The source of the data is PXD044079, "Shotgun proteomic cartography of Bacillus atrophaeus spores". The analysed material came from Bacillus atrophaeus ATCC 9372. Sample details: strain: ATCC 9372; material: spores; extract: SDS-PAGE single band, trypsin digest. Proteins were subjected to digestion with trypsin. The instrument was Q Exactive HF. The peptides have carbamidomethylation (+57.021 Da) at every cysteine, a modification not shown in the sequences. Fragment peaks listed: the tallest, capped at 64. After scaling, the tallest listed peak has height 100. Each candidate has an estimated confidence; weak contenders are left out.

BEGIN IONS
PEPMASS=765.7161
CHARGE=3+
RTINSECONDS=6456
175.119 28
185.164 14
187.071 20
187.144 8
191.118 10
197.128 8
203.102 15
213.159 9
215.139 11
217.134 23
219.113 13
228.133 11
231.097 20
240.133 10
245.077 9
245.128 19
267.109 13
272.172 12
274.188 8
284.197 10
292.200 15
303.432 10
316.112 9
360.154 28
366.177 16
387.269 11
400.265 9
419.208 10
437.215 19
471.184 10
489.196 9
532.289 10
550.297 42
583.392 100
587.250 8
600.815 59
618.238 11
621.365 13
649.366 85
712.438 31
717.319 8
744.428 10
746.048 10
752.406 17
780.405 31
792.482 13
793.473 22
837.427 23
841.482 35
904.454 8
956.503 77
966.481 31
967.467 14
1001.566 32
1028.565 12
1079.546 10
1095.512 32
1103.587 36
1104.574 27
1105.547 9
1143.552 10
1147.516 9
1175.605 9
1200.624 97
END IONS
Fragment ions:
175.12  y1 +R
274.19  y2 +V
387.27  y3 +L
583.39  y5 +PV
292.20  y5²⁺
712.44  y6 +E
841.48  y7 +E
956.50  y8 +D
1200.62  y10 +PF
600.82  y10²⁺
267.11  b2 +EH
366.18  b3 +V
437.22  b4 +A
219.11  b4²⁺
550.30  b5 +L
649.37  b6 +V
780.41  b7 +M
837.43  b8 +G
1095.51  b10 +EE
419.21  b4-H2O
532.29  b5-H2O
185.16  LV-CO internal
187.07  GE internal
197.13  PV internal
213.16  LV internal
217.13  PF-CO internal
245.08  DE internal
245.13  PF internal
284.20  VAL internal
316.11  GEE internal
360.15  PFD internal
489.20  EPFD internal
618.24  PFDEE internal
Sequence: EHVALVMGEEPFDEEPVLVR
Est. probability: 0.98
Mods: none
Formula: C102H159N25O33S
Theoretical neutral mass: 2294.1253 Da
Precursor error: +0.5 ppm
Bonds covered: 15 of 19
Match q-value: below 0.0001
Protein's organism: Bacillus atrophaeus
Residues whose order the peaks leave open: E1-H2, P11-F12, P16-V17